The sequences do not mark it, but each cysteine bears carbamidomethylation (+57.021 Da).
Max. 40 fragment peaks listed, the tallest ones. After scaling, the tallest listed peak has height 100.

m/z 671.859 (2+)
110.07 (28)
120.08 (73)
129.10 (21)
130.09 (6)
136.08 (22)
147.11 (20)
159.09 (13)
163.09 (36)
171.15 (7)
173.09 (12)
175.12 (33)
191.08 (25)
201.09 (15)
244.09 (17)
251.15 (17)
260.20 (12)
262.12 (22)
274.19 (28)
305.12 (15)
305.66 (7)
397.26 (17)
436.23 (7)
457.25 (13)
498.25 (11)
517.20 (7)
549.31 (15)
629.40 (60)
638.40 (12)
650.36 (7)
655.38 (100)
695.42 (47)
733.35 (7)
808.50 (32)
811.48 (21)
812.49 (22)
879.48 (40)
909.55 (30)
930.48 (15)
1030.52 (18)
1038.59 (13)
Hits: {"(+43.01)-FNETIGLQHIK": "85%"}
Molecular formula: C60H95N17O18
Protein: CDP-diacylglycerol--glycerol-3-phosphate 3-phosphatidyltransferase, mitochondrial (Pgs1, Q8BHF7)
Species: Mus musculus
Precursor neutral mass: 1341.703 Da
Fragment annotation: imm H 110.07 | imm F 120.08 | y(1)-H2O 129.10 | y(1)-NH3 130.09 | y(1) 147.11 | a(1) 163.09 | b(1) 191.08 | internal-NE 244.09 | internal-HI 251.15 | y(2) 260.20 | b(2) 305.12 | y(3) 397.26 | internal-GLQH 436.23 | b(4)-H2O 517.20 | y(5) 638.40 | y(6) 695.42 | y(7) 808.50 | y(8) 909.55 | y(9) 1038.59

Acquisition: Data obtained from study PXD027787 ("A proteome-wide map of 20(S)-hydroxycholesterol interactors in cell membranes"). Taxonomy: Mus musculus. The sample: strain: NIH3T3; material: cell lysate; extract: biotinylated 20(S)-hydroxycholesterol probe pulldown. The protease here was trypsin. Note that fragmentation was by HCD.